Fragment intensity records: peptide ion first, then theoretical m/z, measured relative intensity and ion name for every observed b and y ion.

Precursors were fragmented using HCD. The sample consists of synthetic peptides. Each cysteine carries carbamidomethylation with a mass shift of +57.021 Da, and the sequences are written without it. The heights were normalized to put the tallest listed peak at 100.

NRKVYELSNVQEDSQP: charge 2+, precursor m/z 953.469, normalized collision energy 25
[331.161] 3 (y3)
[399.246] 2 (b3)
[498.315] 3 (b4)
[661.378] 3 (b5)
[666.357] 3 (b11++)
[703.289] 3 (y6)
[730.878] 7 (b12++)
[788.392] 21 (b13++)
[790.421] 5 (b6)
[831.908] 11 (b14++)
[895.937] 100 (b15++)
[896.447] 55 (y15++)
[903.505] 7 (b7)
[990.537] 4 (b8)
[1104.580] 2 (b9)
[1203.648] 7 (b10)
[1331.707] 2 (b11)
[1575.776] 4 (b13)
[1662.808] 3 (b14)

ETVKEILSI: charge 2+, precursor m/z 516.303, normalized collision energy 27
[132.102] 43 (y1)
[219.134] 100 (y2)
[231.098] 4 (b2)
[330.166] 1 (b3)
[332.218] 4 (y3)
[407.239] 1 (b7++)
[450.755] 2 (b8++)
[458.261] 3 (b4)
[587.304] 6 (b5)
[700.388] 24 (b6)
[702.440] 6 (y6)
[801.508] 7 (y7)
[813.472] 24 (b7)
[900.504] 12 (b8)

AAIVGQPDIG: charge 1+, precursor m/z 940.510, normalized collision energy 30
[143.081] 2 (b2)
[189.123] 6 (y2)
[256.166] 81 (b3)
[304.150] 3 (y3)
[355.234] 38 (b4)
[401.203] 100 (y4)
[412.255] 18 (b5)
[529.262] 4 (y5)
[540.314] 25 (b6)
[586.283] 1 (y6)
[637.367] 2 (b7)
[685.352] 3 (y7)
[752.394] 2 (b8)

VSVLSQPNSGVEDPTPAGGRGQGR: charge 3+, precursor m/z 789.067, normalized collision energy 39
[175.119] 4 (y1)
[187.108] 15 (b2)
[232.140] 2 (y2)
[286.176] 4 (b3)
[399.260] 1 (b4)
[417.220] 6 (y4)
[428.231] 16 (y9++)
[478.755] 3 (y10++)
[527.281] 100 (y11++)
[584.794] 2 (y12++)
[649.316] 2 (y13++)
[727.361] 2 (y15++)
[770.877] 2 (y16++)
[827.898] 2 (y17++)
[855.454] 4 (y9)
[876.425] 9 (y18++)
[983.970] 2 (y20++)
[1053.555] 14 (y11)

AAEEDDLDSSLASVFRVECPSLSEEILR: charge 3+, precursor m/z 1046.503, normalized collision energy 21
[143.081] 19 (b2)
[175.119] 3 (y1)
[272.124] 21 (b3)
[288.203] 2 (y2)
[401.167] 22 (b4)
[401.287] 2 (y3)
[516.194] 17 (b5)
[522.290] 12 (y9++)
[602.306] 17 (y10++)
[631.221] 19 (b6)
[666.827] 3 (y11++)
[744.305] 28 (b7)
[746.404] 9 (y6)
[794.412] 26 (y13++)
[853.897] 10 (b16++)
[859.332] 22 (b8)
[859.488] 2 (y7)
[867.946] 47 (y14++)
[903.431] 14 (b17++)
[917.480] 22 (y15++)
[946.364] 10 (b9)
[960.996] 60 (y16++)
[967.953] 24 (b18++)
[996.515] 53 (y17++)
[1033.396] 5 (b10)
[1043.573] 43 (y9)
[1047.968] 24 (b19++)
[1053.057] 28 (y18++)
[1096.573] 31 (y19++)
[1140.089] 60 (y20++)
[1146.480] 9 (b11)
[1196.552] 3 (b22++)
[1197.602] 100 (y21++)
[1203.604] 22 (y10)
[1217.517] 16 (b12)
[1254.144] 33 (y22++)
[1304.549] 5 (b13)
[1311.658] 29 (y23++)
[1332.646] 10 (y11)
[1369.171] 45 (y24++)
[1403.617] 2 (b14)
[1425.653] 2 (b26++)
[1431.715] 5 (y12)
[1433.692] 31 (y25++)
[1498.214] 10 (y26++)
[1550.686] 3 (b15)
[1934.898] 3 (b18)

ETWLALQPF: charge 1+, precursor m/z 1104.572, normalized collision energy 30
[166.086] 41 (y1)
[231.098] 6 (b2)
[263.139] 81 (y2)
[391.198] 15 (y3)
[417.177] 100 (b3)
[530.261] 68 (b4)
[601.298] 90 (b5)
[714.382] 33 (b6)

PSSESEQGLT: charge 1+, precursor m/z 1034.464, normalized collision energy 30
[120.066] 4 (y1)
[185.092] 24 (b2)
[233.150] 2 (y2)
[272.124] 24 (b3)
[401.167] 100 (b4)
[418.230] 16 (y4)
[488.199] 43 (b5)
[547.272] 4 (y5)
[617.241] 63 (b6)
[745.300] 79 (b7)
[802.321] 58 (b8)
[915.405] 54 (b9)

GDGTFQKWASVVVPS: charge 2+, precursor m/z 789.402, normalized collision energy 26
[203.103] 100 (y2)
[302.171] 9 (y3)
[539.751] 4 (b10++)
[589.285] 17 (b11++)
[606.252] 2 (b6)
[638.820] 18 (b12++)
[688.354] 5 (b13++)
[734.347] 3 (b7)
[760.891] 3 (y14++)
[920.426] 3 (b8)
[991.463] 4 (b9)
[1078.495] 3 (b10)
[1177.564] 10 (b11)
[1276.632] 12 (b12)
[1375.700] 25 (b13)

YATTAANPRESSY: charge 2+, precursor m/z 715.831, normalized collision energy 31
[182.081] 12 (y1)
[235.108] 80 (b2)
[269.113] 10 (y2)
[336.155] 24 (b3)
[426.696] 1 (y7++)
[437.203] 4 (b4)
[497.733] 2 (y9++)
[508.240] 5 (b5)
[548.257] 2 (y10++)
[579.277] 2 (b6)
[598.781] 2 (y11++)
[625.294] 9 (b12++)
[641.289] 5 (y5)
[693.320] 2 (b7)
[738.342] 94 (y6)
[852.385] 62 (y7)
[923.422] 100 (y8)
[946.474] 2 (b9)
[994.459] 75 (y9)
[1075.517] 1 (b10)
[1095.506] 51 (y10)
[1162.549] 2 (b11)
[1196.554] 46 (y11)
[1249.581] 2 (b12)
[1267.591] 12 (y12)

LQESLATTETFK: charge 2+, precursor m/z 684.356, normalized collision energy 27
[147.113] 4 (y1)
[242.150] 75 (b2)
[294.181] 3 (y2)
[371.193] 20 (b3)
[395.229] 7 (y3)
[458.225] 6 (b4)
[524.271] 4 (y4)
[563.785] 2 (y10++)
[571.309] 4 (b5)
[625.319] 11 (y5)
[627.814] 6 (y11++)
[642.346] 3 (b6)
[726.367] 27 (y6)
[797.404] 51 (y7)
[910.488] 20 (y8)
[997.520] 39 (y9)
[1126.563] 100 (y10)